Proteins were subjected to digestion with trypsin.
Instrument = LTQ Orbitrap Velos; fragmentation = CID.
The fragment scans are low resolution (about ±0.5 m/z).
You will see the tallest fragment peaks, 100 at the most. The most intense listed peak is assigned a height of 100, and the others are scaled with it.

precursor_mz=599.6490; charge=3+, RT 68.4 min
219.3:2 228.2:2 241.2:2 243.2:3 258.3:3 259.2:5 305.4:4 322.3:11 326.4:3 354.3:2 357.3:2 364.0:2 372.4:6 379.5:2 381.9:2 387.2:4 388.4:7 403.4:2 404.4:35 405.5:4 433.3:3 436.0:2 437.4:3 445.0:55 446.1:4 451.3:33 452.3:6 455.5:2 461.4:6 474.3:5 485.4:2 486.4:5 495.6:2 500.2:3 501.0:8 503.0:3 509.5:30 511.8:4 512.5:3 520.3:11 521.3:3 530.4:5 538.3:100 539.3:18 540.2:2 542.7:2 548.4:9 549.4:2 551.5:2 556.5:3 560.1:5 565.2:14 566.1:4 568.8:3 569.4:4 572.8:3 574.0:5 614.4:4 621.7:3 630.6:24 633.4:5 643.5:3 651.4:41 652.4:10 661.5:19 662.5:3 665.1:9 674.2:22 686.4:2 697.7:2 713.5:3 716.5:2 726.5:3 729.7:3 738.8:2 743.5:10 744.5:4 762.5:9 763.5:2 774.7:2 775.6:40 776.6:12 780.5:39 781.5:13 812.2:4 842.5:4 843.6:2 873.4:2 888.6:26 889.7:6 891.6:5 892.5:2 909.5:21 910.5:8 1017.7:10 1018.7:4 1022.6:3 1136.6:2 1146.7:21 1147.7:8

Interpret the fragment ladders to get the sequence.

In neutral form, the 3+ precursor at m/z 599.6490 has a mass of 1795.925 Da.

Beginning at water plus a proton (19.018), read the y ions from the C-terminus:
y2 322.3: +303.3 = perhaps F + R, or M(+15.99) + R (order unknown)
y3 451.3: +129.0 = E
y4 538.3: +87.0 = S
y5 651.4: +113.1 = L/I
y6 780.5: +129.1 = E
y7 909.5: +129.0 = E
y8 1022.6: +113.1 = L/I
From the last y ion to the intact peptide (MH+): 774.3 = unidentified residues

b series | from N-terminus | start H+ (1.007):
b1 404.4: +403.4 = V with the terminal +304.21
b2 461.4: +57.0 = G
b3 548.4: +87.0 = S
b4 661.5: +113.1 = L/I
b5 775.6: +114.1 = N
b6 888.6: +113.0 = L/I
b7 1017.7: +129.1 = E
b8 1146.7: +129.0 = E

Reading, N- to C-terminus: [iTRAQ8plex]-VGSLNLEELSE[gap 303.3] (unresolved stretches are given as masses). Each L may be isoleucine.

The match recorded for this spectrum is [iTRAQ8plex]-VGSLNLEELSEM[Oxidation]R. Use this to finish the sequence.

303.3 = M[Oxidation]R (calculated 303.137)
Calculated mass 1795.929 Da; observed 1795.925 Da.

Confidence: confident
Ion assignments:
322.3	y(2)
404.4	b(1)
405.5	b(1) iso1
445.0	b(6)(2+)
451.3	y(3)
452.3	y(3) iso1
461.4	b(2)
509.5	b(7)(2+)
511.8	y(8)(2+)
520.3	y(4)-H2O
530.4	b(3)-H2O
538.3	y(4)
539.3	y(4) iso1
548.4	b(3)
549.4	b(3) iso1
565.2	b(8)-H2O(2+)
574.0	b(8)(2+)
630.6	b(9)(2+)
643.5	b(4)-H2O
651.4	y(5)
652.4	y(5) iso1
661.5	b(4)
662.5	b(4) iso1
665.1	b(10)-H2O(2+)
674.2	b(10)(2+)
762.5	y(6)-H2O
763.5	y(6)-H2O iso1
775.6	b(5)
776.6	b(5) iso1
780.5	y(6)
781.5	y(6) iso1
888.6	b(6)
889.7	b(6) iso1
909.5	y(7)
910.5	y(7) iso1
1017.7	b(7)
1018.7	b(7) iso1
1022.6	y(8)
1146.7	b(8)
1147.7	b(8) iso1